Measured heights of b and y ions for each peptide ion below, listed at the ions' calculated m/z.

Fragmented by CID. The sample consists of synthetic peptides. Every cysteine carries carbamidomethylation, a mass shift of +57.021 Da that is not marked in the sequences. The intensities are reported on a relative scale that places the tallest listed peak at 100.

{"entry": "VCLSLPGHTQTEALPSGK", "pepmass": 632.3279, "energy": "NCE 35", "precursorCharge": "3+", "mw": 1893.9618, "ions": [[204.134,0.1,"y2"],[251.155,0.1,"y5(2+)"],[260.106,13.1,"b2"],[291.166,0.1,"y3"],[351.195,0.8,"y7(2+)"],[373.190,6.2,"b3"],[388.219,3.7,"y4"],[401.719,0.1,"y8(2+)"],[432.723,0.3,"b8(2+)"],[460.222,1.9,"b4"],[483.247,0.8,"b9(2+)"],[501.303,1.0,"y5"],[516.272,0.7,"y10(2+)"],[547.277,0.9,"b10(2+)"],[572.340,1.2,"y6"],[573.307,5.2,"b5"],[584.801,1.4,"y11(2+)"],[597.800,0.7,"b11(2+)"],[613.312,1.6,"y12(2+)"],[661.839,41.9,"y13(2+)"],[662.322,41.9,"b12(2+)"],[670.359,0.2,"b6"],[697.840,0.6,"b13(2+)"],[701.383,1.1,"y7"],[718.381,11.4,"y14(2+)"],[727.381,0.2,"b7"],[754.382,1.5,"b14(2+)"],[761.897,53.1,"y15(2+)"],[802.430,1.6,"y8"],[818.439,100.0,"y16(2+)"],[846.425,0.3,"b16(2+)"],[864.440,0.3,"b8"],[898.454,3.0,"y17(2+)"],[930.489,0.4,"y9"],[965.487,0.1,"b9"],[1031.537,0.8,"y10"],[1093.546,0.1,"b10"],[1168.596,0.1,"y11"],[1194.594,0.1,"b11"],[1225.617,0.1,"y12"],[1322.670,0.1,"y13"],[1323.636,0.2,"b12"]]}

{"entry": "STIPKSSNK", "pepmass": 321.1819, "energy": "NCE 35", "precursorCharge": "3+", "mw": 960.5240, "ions": [[131.081,0.6,"y2(2+)"],[147.113,7.3,"y1"],[189.087,19.1,"b2"],[218.114,6.2,"y4(2+)"],[261.156,3.3,"y2"],[264.163,7.5,"b5(2+)"],[282.161,1.0,"y5(2+)"],[302.171,21.1,"b3"],[307.679,2.4,"b6(2+)"],[330.687,40.3,"y6(2+)"],[348.188,0.6,"y3"],[351.195,0.8,"b7(2+)"],[387.229,100.0,"y7(2+)"],[399.224,46.3,"b4"],[408.217,5.6,"b8(2+)"],[435.220,6.8,"y4"],[437.753,10.4,"y8(2+)"],[527.319,0.5,"b5"],[563.315,0.7,"y5"],[660.367,0.9,"y6"]]}

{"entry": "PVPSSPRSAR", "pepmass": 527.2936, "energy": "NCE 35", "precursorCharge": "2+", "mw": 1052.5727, "ions": [[175.119,2.9,"y1"],[197.128,3.8,"b2"],[246.156,1.0,"y2"],[293.675,0.9,"y5(2+)"],[294.181,0.4,"b3"],[333.188,2.3,"y3"],[337.191,2.3,"y6(2+)"],[361.203,0.2,"b7(2+)"],[380.707,0.9,"y7(2+)"],[381.213,0.2,"b4"],[404.719,0.2,"b8(2+)"],[429.233,100.0,"y8(2+)"],[440.238,0.6,"b9(2+)"],[468.245,2.1,"b5"],[478.767,7.8,"y9(2+)"],[489.289,1.6,"y4"],[586.342,3.3,"y5"],[673.374,1.4,"y6"],[721.399,0.9,"b7"],[760.406,1.4,"y7"],[808.431,0.8,"b8"],[857.459,17.0,"y8"],[879.468,3.4,"b9"],[956.527,0.3,"y9"]]}

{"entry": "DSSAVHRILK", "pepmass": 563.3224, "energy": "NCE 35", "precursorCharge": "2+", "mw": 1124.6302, "ions": [[203.066,1.3,"b2"],[260.197,8.7,"y2"],[290.098,0.6,"b3"],[299.135,0.1,"b6(2+)"],[333.724,2.8,"y5(2+)"],[361.135,8.7,"b4"],[373.281,4.6,"y3"],[377.186,9.5,"b7(2+)"],[383.258,7.1,"y6(2+)"],[418.777,5.1,"y7(2+)"],[433.728,36.8,"b8(2+)"],[460.204,6.2,"b5"],[462.293,19.2,"y8(2+)"],[490.270,57.5,"b9(2+)"],[505.809,100.0,"y9(2+)"],[529.382,17.5,"y4"],[597.263,7.2,"b6"],[666.441,48.0,"y5"],[753.364,9.9,"b7"],[765.509,15.2,"y6"],[836.547,5.8,"y7"],[866.448,17.0,"b8"],[923.578,2.0,"y8"],[979.532,31.4,"b9"]]}

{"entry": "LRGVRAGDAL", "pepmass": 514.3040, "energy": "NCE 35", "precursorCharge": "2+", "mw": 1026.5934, "ions": [[203.139,1.0,"y2"],[270.192,3.0,"b2"],[291.695,2.8,"b5(2+)"],[327.214,1.2,"b3"],[355.725,1.4,"b7(2+)"],[375.187,0.2,"y4"],[379.711,0.1,"y8(2+)"],[413.238,100.0,"b8(2+)"],[426.282,2.9,"b4"],[446.225,0.3,"y5"],[448.757,7.6,"b9(2+)"],[457.762,49.3,"y9(2+)"],[582.383,0.5,"b5"],[602.326,1.3,"y6"],[653.421,0.7,"b6"],[701.394,1.2,"y7"],[710.442,0.2,"b7"],[758.416,12.3,"y8"],[825.469,0.1,"b8"],[896.506,0.3,"b9"],[914.517,0.1,"y9"]]}

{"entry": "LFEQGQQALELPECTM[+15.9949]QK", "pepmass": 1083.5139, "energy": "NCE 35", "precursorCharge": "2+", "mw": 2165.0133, "ions": [[390.202,0.5,"b3"],[422.207,0.6,"y3"],[518.261,0.7,"b4"],[523.254,1.2,"y4"],[575.282,0.8,"b5"],[576.257,0.2,"y9(2+)"],[632.799,0.1,"y10(2+)"],[668.318,0.3,"y11(2+)"],[683.285,4.4,"y5"],[703.341,2.2,"b6"],[732.347,0.2,"y12(2+)"],[796.376,0.6,"y13(2+)"],[812.328,1.8,"y6"],[824.887,0.7,"y14(2+)"],[831.400,4.5,"b7"],[888.916,4.2,"y15(2+)"],[902.437,6.0,"b8"],[909.380,100.0,"y7"],[1015.521,9.3,"b9"],[1022.465,38.7,"y8"],[1026.972,0.6,"y17(2+)"],[1144.563,21.7,"b10"],[1151.507,18.2,"y9"],[1257.647,48.1,"b11"],[1264.591,14.4,"y10"],[1335.628,11.5,"y11"],[1354.700,0.7,"b12"],[1463.687,4.8,"y12"],[1483.743,1.3,"b13"],[1591.745,0.5,"y13"],[1643.773,0.9,"b14"],[1648.767,3.6,"y14"],[1744.821,0.9,"b15"],[1776.825,0.1,"y15"],[1891.856,0.6,"b16"],[1905.868,0.1,"y16"]]}

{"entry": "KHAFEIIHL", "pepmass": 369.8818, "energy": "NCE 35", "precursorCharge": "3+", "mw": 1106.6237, "ions": [[132.102,9.3,"y1"],[169.103,0.8,"b3(2+)"],[242.637,17.3,"b4(2+)"],[248.168,22.8,"y4(2+)"],[266.161,4.9,"b2"],[269.161,33.4,"y2"],[307.158,29.8,"b5(2+)"],[312.689,2.4,"y5(2+)"],[337.198,13.6,"b3"],[363.700,9.4,"b6(2+)"],[382.245,85.0,"y3"],[386.224,14.5,"y6(2+)"],[420.242,3.4,"b7(2+)"],[421.742,3.3,"y7(2+)"],[484.267,6.9,"b4"],[488.772,52.1,"b8(2+)"],[490.272,4.1,"y8(2+)"],[495.329,100.0,"y4"],[613.309,10.3,"b5"],[624.372,34.3,"y5"],[726.393,2.2,"b6"],[771.440,0.9,"y6"],[839.477,3.0,"b7"],[842.477,0.1,"y7"]]}